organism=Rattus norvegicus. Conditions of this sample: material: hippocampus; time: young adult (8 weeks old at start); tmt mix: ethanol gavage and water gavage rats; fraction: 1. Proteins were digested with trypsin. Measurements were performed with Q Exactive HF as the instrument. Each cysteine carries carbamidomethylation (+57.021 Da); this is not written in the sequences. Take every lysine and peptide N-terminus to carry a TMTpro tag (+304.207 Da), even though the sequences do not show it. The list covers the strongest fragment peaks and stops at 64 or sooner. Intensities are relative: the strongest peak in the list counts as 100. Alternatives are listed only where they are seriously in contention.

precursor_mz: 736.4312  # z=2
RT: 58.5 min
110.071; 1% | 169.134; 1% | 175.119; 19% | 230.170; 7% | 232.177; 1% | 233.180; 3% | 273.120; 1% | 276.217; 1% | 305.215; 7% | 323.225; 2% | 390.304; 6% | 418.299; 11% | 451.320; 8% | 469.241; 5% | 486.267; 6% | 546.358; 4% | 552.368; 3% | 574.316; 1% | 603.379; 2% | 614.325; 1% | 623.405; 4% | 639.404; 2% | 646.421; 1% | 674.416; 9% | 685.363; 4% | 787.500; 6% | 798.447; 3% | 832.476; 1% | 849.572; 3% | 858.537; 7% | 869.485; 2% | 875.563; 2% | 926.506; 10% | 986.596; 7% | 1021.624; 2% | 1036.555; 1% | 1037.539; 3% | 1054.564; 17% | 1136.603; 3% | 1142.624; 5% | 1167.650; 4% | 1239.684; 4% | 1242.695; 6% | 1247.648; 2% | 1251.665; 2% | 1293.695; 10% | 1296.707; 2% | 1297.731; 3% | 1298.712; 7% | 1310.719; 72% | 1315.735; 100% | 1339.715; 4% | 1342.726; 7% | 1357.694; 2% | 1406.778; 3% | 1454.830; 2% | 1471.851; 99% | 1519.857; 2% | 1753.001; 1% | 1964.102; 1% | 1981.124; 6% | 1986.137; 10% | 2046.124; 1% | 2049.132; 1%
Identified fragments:
175.119,y1 +R
486.267,y4 +PVD
614.325,y5 +Q
685.363,y6 +A
798.447,y7 +I
869.485,y8 +A
926.506,y9 +G
1054.564,y10 +Q
418.299,b1 +I
546.358,b2 +Q
603.379,b3 +G
674.416,b4 +A
787.500,b5 +I
858.537,b6 +A
986.596,b7 +Q
273.120,y2-17
469.241,y4-17
1036.555,y10-18
1037.539,y10-17
390.304,a1
646.421,a4
1471.851,parent
305.215,tag ion
Call: IQGAIAQPVDR (confidence 0.99)
Calculated mass: 1470.8479 Da | Error: -0.0 ppm | Intensity explained: 44% | Measured neutral mass: 1470.848 Da